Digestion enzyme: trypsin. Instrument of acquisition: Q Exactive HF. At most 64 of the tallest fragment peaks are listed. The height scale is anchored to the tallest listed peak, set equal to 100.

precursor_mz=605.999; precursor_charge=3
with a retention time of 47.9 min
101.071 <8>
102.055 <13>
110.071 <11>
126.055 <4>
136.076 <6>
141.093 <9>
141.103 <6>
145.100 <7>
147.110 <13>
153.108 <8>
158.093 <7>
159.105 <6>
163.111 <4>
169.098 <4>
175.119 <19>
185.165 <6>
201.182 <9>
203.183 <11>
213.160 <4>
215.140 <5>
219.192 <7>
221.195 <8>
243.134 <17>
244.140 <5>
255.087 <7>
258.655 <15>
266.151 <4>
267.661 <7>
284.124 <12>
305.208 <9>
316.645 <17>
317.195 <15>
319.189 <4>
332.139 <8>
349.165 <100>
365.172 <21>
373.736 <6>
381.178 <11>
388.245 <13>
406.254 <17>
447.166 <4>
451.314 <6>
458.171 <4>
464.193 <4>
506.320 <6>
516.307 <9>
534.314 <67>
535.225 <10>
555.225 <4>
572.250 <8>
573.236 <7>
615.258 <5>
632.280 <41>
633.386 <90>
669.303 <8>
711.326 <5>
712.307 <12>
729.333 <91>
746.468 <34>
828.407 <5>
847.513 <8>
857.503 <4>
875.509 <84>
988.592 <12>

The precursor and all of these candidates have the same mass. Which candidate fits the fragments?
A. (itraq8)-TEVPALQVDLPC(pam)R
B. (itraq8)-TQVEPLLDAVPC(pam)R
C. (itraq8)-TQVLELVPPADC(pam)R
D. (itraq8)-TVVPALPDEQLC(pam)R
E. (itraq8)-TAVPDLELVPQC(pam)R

Answer: C

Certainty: very likely
Interpreted peaks:
Imm-Q: 101.07
Imm-E: 102.06
internal PA-CO: 141.10
y1-NH3+: 158.09
internal PA: 169.10
y1+: 175.12
internal VL-CO: 185.17
internal VL: 213.16
internal LE-CO: 215.14
internal LE: 243.13
internal PPA: 266.15
internal PAD: 284.12
y5++: 316.65
y2-NH3+: 332.14
y2+: 349.17
y6++: 365.17
internal PPAD: 381.18
b1+: 406.25
y3-NH3+: 447.17
internal PADC(pam): 458.17
y3+: 464.19
a2+: 506.32
b2-H2O+: 516.31
b2+: 534.31
y4+: 535.23
internal PPADC(pam): 555.23
y5-NH3+: 615.26
y5+: 632.28
b3+: 633.39
y6-H2O+: 711.33
y6-NH3+: 712.31
y6+: 729.33
b4+: 746.47
y7+: 828.41
a5+: 847.51
b5-H2O+: 857.50
b5+: 875.51
b6+: 988.59